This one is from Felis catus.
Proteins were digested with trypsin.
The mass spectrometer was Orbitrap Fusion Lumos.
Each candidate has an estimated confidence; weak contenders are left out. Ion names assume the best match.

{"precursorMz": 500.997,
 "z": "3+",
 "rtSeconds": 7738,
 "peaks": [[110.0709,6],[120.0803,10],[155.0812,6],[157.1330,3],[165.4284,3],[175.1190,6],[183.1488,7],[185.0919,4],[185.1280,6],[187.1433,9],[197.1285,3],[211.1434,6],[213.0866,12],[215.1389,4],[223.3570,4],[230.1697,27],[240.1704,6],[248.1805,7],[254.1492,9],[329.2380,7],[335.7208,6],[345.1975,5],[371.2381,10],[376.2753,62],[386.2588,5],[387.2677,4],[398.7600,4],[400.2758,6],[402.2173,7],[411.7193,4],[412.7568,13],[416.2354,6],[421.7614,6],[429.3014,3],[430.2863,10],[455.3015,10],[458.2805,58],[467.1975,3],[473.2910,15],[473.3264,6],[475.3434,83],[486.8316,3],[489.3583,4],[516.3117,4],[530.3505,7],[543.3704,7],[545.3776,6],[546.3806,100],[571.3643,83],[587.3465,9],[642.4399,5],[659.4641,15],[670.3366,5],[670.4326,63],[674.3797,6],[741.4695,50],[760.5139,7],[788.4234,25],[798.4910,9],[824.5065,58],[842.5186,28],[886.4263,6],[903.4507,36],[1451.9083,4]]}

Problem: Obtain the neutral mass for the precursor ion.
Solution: 1499.969 Da [(m/z − 1.00728) × 3].

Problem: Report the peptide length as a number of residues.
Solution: It has 10 residues.

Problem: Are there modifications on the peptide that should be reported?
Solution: Yes. Reportable: a TMT 6/10/11-plex tag on the N-terminus and a TMT 6/10/11-plex tag on K10.

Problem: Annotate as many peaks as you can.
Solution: 376.2753 y1 +K(tmt); 475.3434 y2 +V; 546.3806 y3 +A; 659.4641 y4 +I; 760.5139 y5 +T; 345.1975 b1 +(tmt)-D; 458.2805 b2 +L; 571.3643 b3 +I; 670.4326 b4 +V; 741.4695 b5 +A; 842.5186 b6 +T; 642.4399 y4-NH3; 824.5065 b6-H2O; 430.2863 a2; 543.3704 a3; 157.1330 int. IA-CO; 185.1280 int. IA; 187.1433 int. TI-CO; 197.1285 int. TI-H2O; 215.1389 int. TI; 230.1697 tag ion

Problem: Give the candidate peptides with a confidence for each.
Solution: (tmt)-DLIVATIAVK(tmt)
Confidence in the match: high, 99%

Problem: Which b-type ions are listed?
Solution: b1, b2, b3, b4, b5 and b6.

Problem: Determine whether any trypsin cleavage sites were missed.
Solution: Zero missed sites.

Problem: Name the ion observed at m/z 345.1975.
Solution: m/z: 345.1975 | Ion: b1 | Description: the first residue (D), charge 1+